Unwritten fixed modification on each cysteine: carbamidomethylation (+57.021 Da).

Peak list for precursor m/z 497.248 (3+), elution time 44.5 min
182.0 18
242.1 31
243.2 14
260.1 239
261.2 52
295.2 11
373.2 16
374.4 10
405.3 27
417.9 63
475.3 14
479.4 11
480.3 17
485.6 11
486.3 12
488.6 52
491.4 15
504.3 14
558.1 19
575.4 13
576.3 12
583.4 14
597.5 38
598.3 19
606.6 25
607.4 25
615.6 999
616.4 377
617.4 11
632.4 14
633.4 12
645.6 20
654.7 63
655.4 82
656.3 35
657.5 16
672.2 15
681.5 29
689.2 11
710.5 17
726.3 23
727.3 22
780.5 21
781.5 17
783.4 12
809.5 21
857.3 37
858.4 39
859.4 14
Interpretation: [-17.0265]-QAIGSTDAMKEDLK
ID confidence: 90%
PTMs: cyclisation to pyroglutamate on the N-terminus
Theoretical neutral mass: 1488.7130 Da
Intensity explained: 54%
Cleavages seen: 4 of 13
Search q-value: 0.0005
From protein: Trigger factor (tig, P80698)
Position in protein: 399-412
Organism: Bacillus subtilis
Measured neutral mass: 1488.722 Da
Order not shown by the fragments: Q1-A2, I3-D7, A8-M9, K10-D12, L13-K14
Matched peaks: y2+ 260.1, y7++ 417.9, y12++ 654.7, b9+ 858.4, b12++ 615.6, y2-H2O+ 242.1, b9+ isotope 859.4

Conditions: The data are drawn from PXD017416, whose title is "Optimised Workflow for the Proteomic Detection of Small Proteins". Sample organism: Bacillus subtilis subsp. subtilis str. 168. Sample details: strain: 168 trp+; material: cells; extract: trypsin digest; method: LTQ Orbitrap Elite, CID. The sample was digested using trypsin. Method used for fragmentation: CID. Fragment masses are of low resolution, good to about 0.5 m/z.